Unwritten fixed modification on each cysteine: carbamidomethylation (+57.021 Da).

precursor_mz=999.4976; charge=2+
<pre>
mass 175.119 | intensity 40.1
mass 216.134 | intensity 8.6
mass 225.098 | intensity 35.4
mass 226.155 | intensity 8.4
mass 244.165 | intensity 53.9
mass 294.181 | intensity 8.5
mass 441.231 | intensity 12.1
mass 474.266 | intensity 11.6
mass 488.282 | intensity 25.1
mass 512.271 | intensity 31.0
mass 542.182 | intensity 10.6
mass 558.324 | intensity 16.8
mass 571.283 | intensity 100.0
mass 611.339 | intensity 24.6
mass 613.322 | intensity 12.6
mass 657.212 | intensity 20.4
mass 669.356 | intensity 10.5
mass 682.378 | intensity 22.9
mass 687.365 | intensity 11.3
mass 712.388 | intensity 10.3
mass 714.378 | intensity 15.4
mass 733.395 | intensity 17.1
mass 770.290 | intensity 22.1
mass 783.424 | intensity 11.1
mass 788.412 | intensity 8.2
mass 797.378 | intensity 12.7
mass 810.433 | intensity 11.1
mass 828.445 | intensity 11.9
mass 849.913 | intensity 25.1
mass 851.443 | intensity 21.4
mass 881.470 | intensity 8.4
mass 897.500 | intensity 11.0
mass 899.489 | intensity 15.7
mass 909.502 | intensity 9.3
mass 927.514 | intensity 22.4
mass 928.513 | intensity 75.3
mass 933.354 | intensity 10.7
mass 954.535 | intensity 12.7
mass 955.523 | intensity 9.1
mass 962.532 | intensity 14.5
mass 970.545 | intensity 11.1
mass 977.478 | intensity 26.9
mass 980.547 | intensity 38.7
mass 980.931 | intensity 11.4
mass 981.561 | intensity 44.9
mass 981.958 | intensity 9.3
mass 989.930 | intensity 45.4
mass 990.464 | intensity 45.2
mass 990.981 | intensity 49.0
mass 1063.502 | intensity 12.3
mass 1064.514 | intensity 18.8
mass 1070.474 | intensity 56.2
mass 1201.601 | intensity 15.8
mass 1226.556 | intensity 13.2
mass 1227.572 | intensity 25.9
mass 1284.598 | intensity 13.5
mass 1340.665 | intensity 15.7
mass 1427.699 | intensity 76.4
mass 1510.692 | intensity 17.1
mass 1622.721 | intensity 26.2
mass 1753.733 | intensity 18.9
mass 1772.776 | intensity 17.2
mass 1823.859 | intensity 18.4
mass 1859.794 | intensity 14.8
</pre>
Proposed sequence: LGERDPETGDLTPEAIER (90%)
Molecular formula: C83H136N24O33; Error: +5.2 ppm; Matched intensity: 38%; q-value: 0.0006; Order taken from the database: L1-E3, R4-D5, P6-E7, T8-D10, L11-T12, P13-E14, A15-E17
What each peak is: y1 = 175.12, y4 = 488.28, y6 = 714.38, y8 = 928.51, y11 = 1201.60, y13 = 1427.70, y15++ = 849.91, b5 = 571.28, b7 = 797.38, b10 = 1070.47, b12 = 1284.60, b14 = 1510.69, b17 = 1823.86, precursor-NH3++ = 990.98, int(LTPE) = 441.23

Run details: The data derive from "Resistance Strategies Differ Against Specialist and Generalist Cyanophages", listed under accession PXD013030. Recorded for this sample: organism: Synechococcus; treatment: cyanophage infection. Peptides were generated by digestion with trypsin. Recorded with HCD fragmentation (instrument: Q Exactive).